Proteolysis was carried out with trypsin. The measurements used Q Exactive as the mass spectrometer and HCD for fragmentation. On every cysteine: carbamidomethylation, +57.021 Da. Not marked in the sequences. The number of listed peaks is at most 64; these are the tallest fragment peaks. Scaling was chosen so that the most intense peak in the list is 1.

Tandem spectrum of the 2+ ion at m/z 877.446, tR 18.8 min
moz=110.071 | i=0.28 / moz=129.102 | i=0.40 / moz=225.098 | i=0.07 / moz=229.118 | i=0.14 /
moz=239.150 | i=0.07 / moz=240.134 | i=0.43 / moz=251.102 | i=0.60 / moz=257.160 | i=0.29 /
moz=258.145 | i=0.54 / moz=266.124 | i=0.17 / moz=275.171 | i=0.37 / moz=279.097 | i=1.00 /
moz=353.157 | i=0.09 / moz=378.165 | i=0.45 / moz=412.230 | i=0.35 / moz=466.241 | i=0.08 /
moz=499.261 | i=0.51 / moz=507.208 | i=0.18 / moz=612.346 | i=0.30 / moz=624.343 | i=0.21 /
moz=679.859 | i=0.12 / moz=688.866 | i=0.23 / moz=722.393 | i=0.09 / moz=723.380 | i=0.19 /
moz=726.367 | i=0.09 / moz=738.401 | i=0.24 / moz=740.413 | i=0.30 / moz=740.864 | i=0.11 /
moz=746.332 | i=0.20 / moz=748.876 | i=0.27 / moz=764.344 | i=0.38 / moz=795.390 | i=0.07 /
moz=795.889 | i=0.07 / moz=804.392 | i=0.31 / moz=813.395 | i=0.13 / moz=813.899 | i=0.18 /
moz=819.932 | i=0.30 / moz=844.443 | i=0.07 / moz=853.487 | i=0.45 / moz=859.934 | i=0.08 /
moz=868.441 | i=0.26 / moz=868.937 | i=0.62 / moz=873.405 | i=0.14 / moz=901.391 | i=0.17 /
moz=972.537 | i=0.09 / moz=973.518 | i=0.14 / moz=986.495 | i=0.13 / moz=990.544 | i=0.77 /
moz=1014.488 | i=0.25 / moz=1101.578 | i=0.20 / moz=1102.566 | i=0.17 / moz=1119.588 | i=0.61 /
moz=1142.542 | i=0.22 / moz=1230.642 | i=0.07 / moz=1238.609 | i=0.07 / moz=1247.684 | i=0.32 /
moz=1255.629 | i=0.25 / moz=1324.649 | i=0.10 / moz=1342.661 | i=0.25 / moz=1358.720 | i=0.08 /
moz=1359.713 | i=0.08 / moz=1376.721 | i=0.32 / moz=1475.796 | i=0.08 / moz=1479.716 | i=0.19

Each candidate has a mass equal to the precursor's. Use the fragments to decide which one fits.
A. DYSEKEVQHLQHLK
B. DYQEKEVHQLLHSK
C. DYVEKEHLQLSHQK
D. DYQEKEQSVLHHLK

The answer is C.

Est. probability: 0.99
Peak assignments: [(275.171, "y2"), (412.230, "y3"), (499.261, "y4"), (612.346, "y5"), (853.487, "y7"), (990.544, "y8"), (1119.588, "y9"), (1247.684, "y10"), (624.343, "y10^2"), (1376.721, "y11"), (688.866, "y11^2"), (1475.796, "y12"), (738.401, "y12^2"), (819.932, "y13^2"), (279.097, "b2"), (378.165, "b3"), (507.208, "b4"), (764.344, "b6"), (1014.488, "b8"), (1142.542, "b9"), (1255.629, "b10"), (1342.661, "b11"), (1479.716, "b12"), (804.392, "b13^2"), (129.102, "y1-H2O"), (257.160, "y2-H2O"), (258.145, "y2-NH3"), (722.393, "y6-H2O"), (723.380, "y6-NH3"), (972.537, "y8-H2O"), (973.518, "y8-NH3"), (1101.578, "y9-H2O"), (1102.566, "y9-NH3"), (1358.720, "y11-H2O"), (679.859, "y11-H2O^2"), (746.332, "b6-H2O"), (1238.609, "b10-NH3"), (1324.649, "b11-H2O"), (795.390, "b13-H2O^2"), (251.102, "a2"), (986.495, "a8"), (868.441, "precursor-H2O^2"), (868.937, "precursor-NH3^2"), (225.098, "int SH"), (229.118, "int VE"), (266.124, "int HQ"), (353.157, "int SHQ"), (466.241, "int QLSH"), (110.071, "imm H"), (795.889, "b13-H2O^2 13C"), (1359.713, "y11-H2O 13C")]